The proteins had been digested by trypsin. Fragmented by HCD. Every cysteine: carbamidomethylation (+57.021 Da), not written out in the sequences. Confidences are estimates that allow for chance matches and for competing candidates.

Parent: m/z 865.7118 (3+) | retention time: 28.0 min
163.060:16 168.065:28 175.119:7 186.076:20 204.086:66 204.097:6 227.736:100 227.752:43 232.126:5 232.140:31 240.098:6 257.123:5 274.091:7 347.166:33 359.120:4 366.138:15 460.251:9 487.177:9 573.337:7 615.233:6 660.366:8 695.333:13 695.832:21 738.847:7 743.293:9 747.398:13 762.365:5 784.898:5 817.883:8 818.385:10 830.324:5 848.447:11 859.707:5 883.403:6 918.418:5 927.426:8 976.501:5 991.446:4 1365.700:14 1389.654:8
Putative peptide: DDQQQGASMGTSPDNSQTSSLIDGR [0.99]
PTMs: none
Molecular formula: C100H163N33O46S
Cleavages seen: 17 of 24
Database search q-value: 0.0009
Interpreted peaks: 175.119 y1 | 232.140 y2 | 257.123 int(QGA) | 347.166 y3 | 359.120 b3 | 460.251 y4 | 487.177 b4 | 573.337 y5 | 615.233 b5 | 660.366 y6 | 695.333 y13(2+) | 695.832 y13(2+) iso1 | 738.847 y14(2+) | 743.293 b7 | 747.398 y7 | 817.883 y16(2+) | 818.385 y16(2+) iso1 | 830.324 b8 | 848.447 y8 | 859.707 precursor-H2O(3+) | 883.403 y17(2+) | 976.501 y9 | 1389.654 y13